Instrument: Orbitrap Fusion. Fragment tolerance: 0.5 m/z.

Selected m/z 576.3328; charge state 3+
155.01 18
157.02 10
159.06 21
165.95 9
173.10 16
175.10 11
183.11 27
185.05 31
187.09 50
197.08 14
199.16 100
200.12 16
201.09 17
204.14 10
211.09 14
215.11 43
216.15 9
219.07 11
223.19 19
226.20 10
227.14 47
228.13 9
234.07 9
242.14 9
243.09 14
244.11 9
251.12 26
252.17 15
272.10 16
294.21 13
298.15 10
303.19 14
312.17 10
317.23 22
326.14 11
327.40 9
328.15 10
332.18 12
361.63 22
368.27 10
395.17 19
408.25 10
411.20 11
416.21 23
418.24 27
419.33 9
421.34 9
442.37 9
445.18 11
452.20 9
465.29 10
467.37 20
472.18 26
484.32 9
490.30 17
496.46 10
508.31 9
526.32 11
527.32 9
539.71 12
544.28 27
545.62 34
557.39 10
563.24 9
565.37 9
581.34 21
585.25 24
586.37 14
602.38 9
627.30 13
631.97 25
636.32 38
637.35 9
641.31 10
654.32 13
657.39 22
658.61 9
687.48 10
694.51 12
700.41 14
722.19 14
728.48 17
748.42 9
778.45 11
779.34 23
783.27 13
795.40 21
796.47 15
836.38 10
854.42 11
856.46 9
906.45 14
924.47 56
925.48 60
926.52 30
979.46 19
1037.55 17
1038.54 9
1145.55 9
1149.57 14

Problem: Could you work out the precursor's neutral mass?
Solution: Neutral mass: 1725.977 Da; formula: (m/z − 1.00728) × 3.

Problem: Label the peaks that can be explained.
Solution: y1 +R(+10.01) at 185.05, y4 +ESA at 472.18, y5 +L at 585.25, y7 +GH at 779.34, y9 +SL at 979.46, y9^2 at 490.30, y10^2 +V at 539.71, y11 +A at 1149.57, y12^2 +L at 631.97, y13^2 +H at 700.41, b2 +TL at 215.11, b3 +L at 328.15, b4 +H at 465.29, b7 +LAV at 748.42, b8^2 +S at 418.24, y3-NH3 at 326.14, b2-H2O at 197.08, a2 at 187.09

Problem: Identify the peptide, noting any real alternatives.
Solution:
- TLLHLAVSLGHLESAR(+10.01) (confidence 99%)